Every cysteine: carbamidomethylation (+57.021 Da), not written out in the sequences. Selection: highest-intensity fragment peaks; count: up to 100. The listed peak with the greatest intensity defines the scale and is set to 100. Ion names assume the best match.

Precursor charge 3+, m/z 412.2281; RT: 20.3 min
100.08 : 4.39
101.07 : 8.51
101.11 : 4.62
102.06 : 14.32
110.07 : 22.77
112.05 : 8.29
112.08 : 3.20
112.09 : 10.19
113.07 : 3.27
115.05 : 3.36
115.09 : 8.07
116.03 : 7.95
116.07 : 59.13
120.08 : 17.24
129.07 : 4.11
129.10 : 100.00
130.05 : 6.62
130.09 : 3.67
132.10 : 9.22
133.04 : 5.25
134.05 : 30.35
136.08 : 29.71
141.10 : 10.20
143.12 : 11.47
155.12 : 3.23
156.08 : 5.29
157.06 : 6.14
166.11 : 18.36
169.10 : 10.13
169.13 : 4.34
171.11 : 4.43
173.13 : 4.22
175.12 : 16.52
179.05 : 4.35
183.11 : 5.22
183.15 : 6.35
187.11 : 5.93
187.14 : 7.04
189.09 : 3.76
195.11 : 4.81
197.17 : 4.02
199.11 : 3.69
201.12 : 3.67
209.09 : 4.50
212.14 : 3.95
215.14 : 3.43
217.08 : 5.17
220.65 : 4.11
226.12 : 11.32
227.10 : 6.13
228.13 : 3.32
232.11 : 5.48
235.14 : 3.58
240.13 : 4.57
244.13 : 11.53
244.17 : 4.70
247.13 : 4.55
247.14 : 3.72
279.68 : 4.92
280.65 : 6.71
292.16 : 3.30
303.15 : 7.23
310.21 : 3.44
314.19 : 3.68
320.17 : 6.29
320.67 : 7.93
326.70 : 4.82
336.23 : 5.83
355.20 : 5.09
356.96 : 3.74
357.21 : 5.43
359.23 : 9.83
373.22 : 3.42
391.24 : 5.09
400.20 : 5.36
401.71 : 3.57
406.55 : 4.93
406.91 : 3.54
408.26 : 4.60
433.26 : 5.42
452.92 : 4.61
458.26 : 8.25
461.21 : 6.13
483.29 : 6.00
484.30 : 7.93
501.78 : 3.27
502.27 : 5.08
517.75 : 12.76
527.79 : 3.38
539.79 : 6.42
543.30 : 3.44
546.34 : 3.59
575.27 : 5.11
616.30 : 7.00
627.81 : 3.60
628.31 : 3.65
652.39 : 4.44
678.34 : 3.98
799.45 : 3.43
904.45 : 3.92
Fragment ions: y(1) at 175.12, y(2)^2 at 166.11, y(4)^2 at 280.65, y(6)^2 at 401.71, y(7)^2 at 458.26, b(2) at 320.17, b(3) at 433.26, b(4) at 546.34, b(7) at 904.45, y(2)-NH3 at 314.19, y(8)-NH3^2 at 527.79, b(2)-NH3 at 303.15, p-NH3^3 at 406.55, immonium E at 102.06, immonium R-NH3 at 112.09, immonium Y at 136.08
First choice: YRILENDRR (probable, 95%)
Elemental formula: C52H87N19O16; Precursor error: +3.8 ppm; Neutral mass: 1233.662 Da; Cleavage: one end was not made by the enzyme

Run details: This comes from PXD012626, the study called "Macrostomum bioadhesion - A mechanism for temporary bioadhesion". Taxonomy: Macrostomum lignano. Conditions of this sample: strain: DV1; material: tail tissue; extract: deglycosylated. Digestion of the proteins employed Lys-N. Fragment spectra were generated by HCD and measured on Q Exactive.